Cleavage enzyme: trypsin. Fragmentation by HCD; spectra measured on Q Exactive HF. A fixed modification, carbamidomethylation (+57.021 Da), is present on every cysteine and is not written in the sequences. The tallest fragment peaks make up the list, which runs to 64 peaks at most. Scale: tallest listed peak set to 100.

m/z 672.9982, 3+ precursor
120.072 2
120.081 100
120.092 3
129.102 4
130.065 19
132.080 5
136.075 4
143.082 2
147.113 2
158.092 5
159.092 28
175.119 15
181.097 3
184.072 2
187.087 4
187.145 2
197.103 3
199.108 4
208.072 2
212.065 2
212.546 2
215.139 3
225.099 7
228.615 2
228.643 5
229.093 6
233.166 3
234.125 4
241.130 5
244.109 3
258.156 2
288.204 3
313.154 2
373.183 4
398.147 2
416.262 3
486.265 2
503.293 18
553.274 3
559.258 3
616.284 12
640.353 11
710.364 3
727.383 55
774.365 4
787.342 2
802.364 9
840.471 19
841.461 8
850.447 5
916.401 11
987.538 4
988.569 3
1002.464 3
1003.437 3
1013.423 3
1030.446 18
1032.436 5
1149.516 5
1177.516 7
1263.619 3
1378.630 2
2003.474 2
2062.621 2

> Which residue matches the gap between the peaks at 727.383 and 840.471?
The interval measures 113.088 and matches leucine or isoleucine (L/I), residue mass 113.084.

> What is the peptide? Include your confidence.
TRDWGWNNFISHSQLR
Confidence: 99%
Other possibilities: none close

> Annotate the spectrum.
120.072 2 none
120.081 100 Imm-F
120.092 3 none
129.102 4 none
130.065 19 none
132.080 5 none
136.075 4 none
143.082 2 none
147.113 2 none
158.092 5 y1-NH3
159.092 28 Imm-W
175.119 15 y1
181.097 3 none
184.072 2 none
187.087 4 none
187.145 2 none
197.103 3 int SH-CO
199.108 4 none
208.072 2 none
212.065 2 none
212.546 2 none
215.139 3 none
225.099 7 int SH
228.615 2 none
228.643 5 none
229.093 6 int NN
233.166 3 none
234.125 4 none
241.130 5 b2-NH3
244.109 3 int WG
258.156 2 b2
288.204 3 y2
313.154 2 none
373.183 4 b3
398.147 2 none
416.262 3 y3
486.265 2 y4-NH3
503.293 18 y4
553.274 3 none
559.258 3 b4
616.284 12 b5
640.353 11 y5
710.364 3 y6-NH3
727.383 55 y6
774.365 4 a6
787.342 2 none
802.364 9 b6
840.471 19 y7
841.461 8 none
850.447 5 none
916.401 11 b7
987.538 4 y8
988.569 3 none
1002.464 3 none
1003.437 3 none
1013.423 3 b8-NH3
1030.446 18 b8
1032.436 5 none
1149.516 5 a9
1177.516 7 b9
1263.619 3 none
1378.630 2 none
2003.474 2 none
2062.621 2 none

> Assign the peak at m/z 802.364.
Peak m/z 802.364 -> b6: the first 6 residues (TRDWGW), charge 1+.

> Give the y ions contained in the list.
y1, y2, y3, y4, y5, y6, y7 and y8.

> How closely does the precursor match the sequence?
A theoretical m/z of 672.9978 puts the error at +0.7 ppm.